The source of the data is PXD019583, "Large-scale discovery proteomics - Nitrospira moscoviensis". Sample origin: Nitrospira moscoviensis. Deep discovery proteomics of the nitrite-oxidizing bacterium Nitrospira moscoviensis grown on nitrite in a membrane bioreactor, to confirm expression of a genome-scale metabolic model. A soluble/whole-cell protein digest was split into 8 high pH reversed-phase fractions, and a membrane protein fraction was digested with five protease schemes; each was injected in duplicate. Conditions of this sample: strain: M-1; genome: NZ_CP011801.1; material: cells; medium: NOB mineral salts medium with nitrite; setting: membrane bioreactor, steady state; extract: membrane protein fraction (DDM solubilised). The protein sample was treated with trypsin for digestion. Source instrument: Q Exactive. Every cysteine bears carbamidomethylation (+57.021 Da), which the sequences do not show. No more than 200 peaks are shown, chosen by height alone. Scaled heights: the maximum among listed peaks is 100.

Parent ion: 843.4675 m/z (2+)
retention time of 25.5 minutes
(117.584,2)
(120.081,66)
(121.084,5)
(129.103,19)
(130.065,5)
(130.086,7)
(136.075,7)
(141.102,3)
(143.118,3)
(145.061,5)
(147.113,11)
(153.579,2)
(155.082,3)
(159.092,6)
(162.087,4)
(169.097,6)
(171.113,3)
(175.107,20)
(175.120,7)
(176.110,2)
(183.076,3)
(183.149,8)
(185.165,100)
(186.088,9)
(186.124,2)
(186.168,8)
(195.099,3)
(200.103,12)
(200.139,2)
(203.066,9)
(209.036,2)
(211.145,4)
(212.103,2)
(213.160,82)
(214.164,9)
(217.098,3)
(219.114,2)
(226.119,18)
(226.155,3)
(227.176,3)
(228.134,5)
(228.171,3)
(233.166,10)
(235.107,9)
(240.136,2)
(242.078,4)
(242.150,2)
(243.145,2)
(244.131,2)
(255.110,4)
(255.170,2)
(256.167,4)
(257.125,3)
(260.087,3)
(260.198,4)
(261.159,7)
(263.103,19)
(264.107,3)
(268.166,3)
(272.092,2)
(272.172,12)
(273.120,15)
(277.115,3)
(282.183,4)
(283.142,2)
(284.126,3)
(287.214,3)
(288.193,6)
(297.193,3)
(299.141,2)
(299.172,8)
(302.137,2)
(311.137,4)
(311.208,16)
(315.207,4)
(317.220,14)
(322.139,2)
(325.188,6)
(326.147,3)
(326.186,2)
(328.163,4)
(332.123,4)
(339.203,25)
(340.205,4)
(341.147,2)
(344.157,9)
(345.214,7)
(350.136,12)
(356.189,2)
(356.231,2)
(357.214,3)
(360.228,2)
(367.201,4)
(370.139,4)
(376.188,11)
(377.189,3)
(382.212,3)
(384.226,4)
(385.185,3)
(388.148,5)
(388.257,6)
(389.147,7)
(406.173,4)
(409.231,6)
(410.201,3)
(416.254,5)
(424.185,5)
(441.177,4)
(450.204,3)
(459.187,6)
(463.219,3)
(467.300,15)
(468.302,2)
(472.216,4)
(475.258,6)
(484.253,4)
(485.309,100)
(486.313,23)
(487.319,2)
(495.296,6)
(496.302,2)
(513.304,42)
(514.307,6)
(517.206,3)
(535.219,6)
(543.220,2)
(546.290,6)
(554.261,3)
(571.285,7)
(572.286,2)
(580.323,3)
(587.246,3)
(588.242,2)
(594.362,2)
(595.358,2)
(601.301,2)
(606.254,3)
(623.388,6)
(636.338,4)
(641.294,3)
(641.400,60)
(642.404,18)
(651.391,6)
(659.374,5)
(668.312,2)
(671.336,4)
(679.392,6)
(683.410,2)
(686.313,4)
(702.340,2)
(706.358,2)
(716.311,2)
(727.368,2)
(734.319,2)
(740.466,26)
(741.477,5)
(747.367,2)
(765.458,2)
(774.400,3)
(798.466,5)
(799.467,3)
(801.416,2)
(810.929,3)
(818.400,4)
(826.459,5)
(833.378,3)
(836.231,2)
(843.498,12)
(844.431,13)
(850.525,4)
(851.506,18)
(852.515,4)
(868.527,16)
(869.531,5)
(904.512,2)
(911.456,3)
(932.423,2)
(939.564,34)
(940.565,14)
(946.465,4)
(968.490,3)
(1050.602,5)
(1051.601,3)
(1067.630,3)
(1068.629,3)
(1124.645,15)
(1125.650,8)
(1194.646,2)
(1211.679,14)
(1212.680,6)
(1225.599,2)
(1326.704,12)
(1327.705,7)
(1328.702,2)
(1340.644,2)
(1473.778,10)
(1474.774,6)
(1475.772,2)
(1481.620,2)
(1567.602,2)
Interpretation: VLFDSGQAQVK[Formyl]PAGLK
Confidence: 90%
Other contenders: none
Modifications: formylation on K11; Chemical formula: C76H124N20O23; Explained intensity: 67%; Bond coverage: 14 of 15; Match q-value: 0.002; Precursor neutral mass: 1684.920 Da; Order not shown by the fragments: V1-L2
Ion assignments: y5 = 485.309; a2 = 185.165; b2 = 213.160; imm(F) = 120.081; y6 = 641.400; y9 = 939.564; y7 = 740.466; int(PAGL) = 339.203; y5 isotope = 486.313; int(FD) = 263.103; y1-H2O = 129.103; y6 isotope = 642.404; y8-NH3 = 851.506; int(PAG) = 226.119; y8 = 868.527; y11 = 1124.645; int(SGQ) = 273.120; y9 isotope = 940.565; y12 = 1211.679; y3 = 317.220; int(QA) = 200.103; y13 = 1326.704; int(FDS) = 350.136; int(LFD) = 376.188; y1 = 147.113; y14 = 1473.778; int(LF-CO) = 233.166; int(DS) = 203.066; int(FD-CO) = 235.107; b2 isotope = 214.164; int(SGQA) = 344.157; int(GQ) = 186.088; int(AQV) = 299.172; a2 isotope = 186.168; y11 isotope = 1125.650; int(LF) = 261.159; y13 isotope = 1327.705; y1-NH3 = 130.086; y12 isotope = 1212.680; y14 isotope = 1474.774; int(K[Formyl]PA) = 325.188; int(PA) = 169.097; y4 = 388.257; b4 = 475.258; int(DSGQ) = 388.148; y8 isotope = 869.531; imm(F) isotope = 121.084; int(QV) = 228.134; y10-NH3 = 1050.602; int(SG) = 145.061; int(PAGL) isotope = 340.205; y8-NH3 isotope = 852.515; int(DSG-H2O) = 242.078; y2 = 260.198; int(QVK[Formyl]) = 384.226; b9 = 946.465; int(SGQ-H2O) = 255.110; int(FDS-H2O) = 332.123; int(QAQ) = 328.163; int(VK[Formyl]) = 256.167; b8 = 818.400; int(PA-CO) = 141.102; int(VK[Formyl]-CO) = 228.171; int(LFDS) = 463.219; int(GL) = 171.113; int(LFD) isotope = 377.189; y10 = 1067.630; y10-NH3 isotope = 1051.601; y10 isotope = 1068.629; int(K[Formyl]PAG) = 382.212; int(DSG) = 260.087; int(FD) isotope = 264.107; int(GL-CO) = 143.118; int(GQA) = 257.125; int(GQAQ) = 385.185; y12-NH3 = 1194.646; y14 2nd isotope = 1475.772; b7 = 747.367; y13 2nd isotope = 1328.702; b3 = 360.228; y5 2nd isotope = 487.319; int(QV-CO) = 200.139; b6-H2O = 601.301; int(AGL) = 242.150